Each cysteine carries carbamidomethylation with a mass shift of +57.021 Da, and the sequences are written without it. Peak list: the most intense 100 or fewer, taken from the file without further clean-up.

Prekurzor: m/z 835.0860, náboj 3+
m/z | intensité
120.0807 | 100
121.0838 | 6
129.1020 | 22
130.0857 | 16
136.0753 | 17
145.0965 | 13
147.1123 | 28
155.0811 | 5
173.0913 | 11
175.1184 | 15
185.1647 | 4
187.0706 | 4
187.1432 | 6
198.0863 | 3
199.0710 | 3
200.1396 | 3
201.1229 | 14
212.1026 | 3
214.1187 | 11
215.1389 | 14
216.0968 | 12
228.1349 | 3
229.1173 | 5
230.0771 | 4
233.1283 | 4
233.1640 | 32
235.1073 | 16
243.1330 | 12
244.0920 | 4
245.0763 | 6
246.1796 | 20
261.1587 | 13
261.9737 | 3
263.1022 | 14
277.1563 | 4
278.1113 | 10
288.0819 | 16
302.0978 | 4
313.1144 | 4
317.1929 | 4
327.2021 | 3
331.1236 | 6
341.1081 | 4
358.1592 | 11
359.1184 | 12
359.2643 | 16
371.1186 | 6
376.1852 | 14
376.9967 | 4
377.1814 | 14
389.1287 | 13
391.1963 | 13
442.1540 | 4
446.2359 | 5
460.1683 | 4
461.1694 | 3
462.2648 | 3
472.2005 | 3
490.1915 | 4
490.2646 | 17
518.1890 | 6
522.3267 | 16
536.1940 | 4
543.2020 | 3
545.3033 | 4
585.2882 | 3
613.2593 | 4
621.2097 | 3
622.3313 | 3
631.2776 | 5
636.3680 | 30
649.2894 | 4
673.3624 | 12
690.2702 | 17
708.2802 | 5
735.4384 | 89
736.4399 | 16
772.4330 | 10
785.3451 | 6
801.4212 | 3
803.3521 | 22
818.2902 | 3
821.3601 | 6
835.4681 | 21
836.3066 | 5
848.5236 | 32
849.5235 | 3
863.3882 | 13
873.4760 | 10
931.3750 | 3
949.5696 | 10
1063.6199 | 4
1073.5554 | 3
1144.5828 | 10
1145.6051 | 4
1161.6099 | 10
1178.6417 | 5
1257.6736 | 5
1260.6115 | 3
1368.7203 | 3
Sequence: LFDFQAMQHQIAEATVQVEAAR, 99%
Chemical formula: C110H171N31O34S
Precursor error: +1.4 ppm
Cleavages seen: 12 of 21
Neutral mass: 2502.236 Da
Order not fixed by the main ion series: L1-F2, F4-Q10, E13-A14
Annotated peaks: 175.1184 (y1) | 317.1929 (y3) | 446.2359 (y4) | 545.3033 (y5) | 673.3624 (y6) | 772.4330 (y7) | 873.4760 (y8) | 1073.5554 (y10) | 1144.5828 (y11) | 1257.6736 (y12) | 261.1587 (b2) | 376.1852 (b3) | 1368.7203 (y13-17) | 233.1640 (a2) | 327.2021 (VQV internal) | 120.0807 (imm(F)) | 121.0838 (imm(F) M+1)

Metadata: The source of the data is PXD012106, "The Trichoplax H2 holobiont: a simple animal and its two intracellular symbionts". Species sampled: Trichoplax sp. H2. Experimental condition: material: whole animals. Enzymatic digestion was performed using trypsin. These are HCD spectra acquired on Q Exactive.